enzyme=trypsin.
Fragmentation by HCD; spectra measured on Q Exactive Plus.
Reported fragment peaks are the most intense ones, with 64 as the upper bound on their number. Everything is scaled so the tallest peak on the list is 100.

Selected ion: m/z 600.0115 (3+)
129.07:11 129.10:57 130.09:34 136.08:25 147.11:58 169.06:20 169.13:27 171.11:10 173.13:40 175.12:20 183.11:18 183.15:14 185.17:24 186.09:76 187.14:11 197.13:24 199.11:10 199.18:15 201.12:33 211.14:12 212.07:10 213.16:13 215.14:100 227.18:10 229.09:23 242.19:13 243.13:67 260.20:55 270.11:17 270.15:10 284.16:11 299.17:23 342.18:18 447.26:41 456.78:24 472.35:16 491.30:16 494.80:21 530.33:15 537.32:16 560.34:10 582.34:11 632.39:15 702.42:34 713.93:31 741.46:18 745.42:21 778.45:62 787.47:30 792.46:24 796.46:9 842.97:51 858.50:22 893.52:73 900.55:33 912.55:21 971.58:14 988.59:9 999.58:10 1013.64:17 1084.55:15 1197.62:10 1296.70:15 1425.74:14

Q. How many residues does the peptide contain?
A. Length: 16 residues.

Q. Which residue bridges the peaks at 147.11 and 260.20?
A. The step is 113.09; leucine or isoleucine (L/I) has residue mass 113.08 and matches it.

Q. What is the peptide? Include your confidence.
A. IEEYGLRPVPGDLVLK (firm, 99%)

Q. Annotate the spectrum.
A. a2 215.14, b2 243.13, y14++ 778.45, y1 147.11, y1-H2O 129.10, y2 260.20, y15++ 842.97, y1-NH3 130.09, y13++ 713.93, Imm-Y 136.08, y7 741.46, internal-PGD 270.11, y4 472.35, y12++ 632.39, y2-H2O 242.19

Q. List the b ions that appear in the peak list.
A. b2.

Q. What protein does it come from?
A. Pseudouridylate synthase 7 homolog (Pus7, Q91VU7), residues 491 to 506.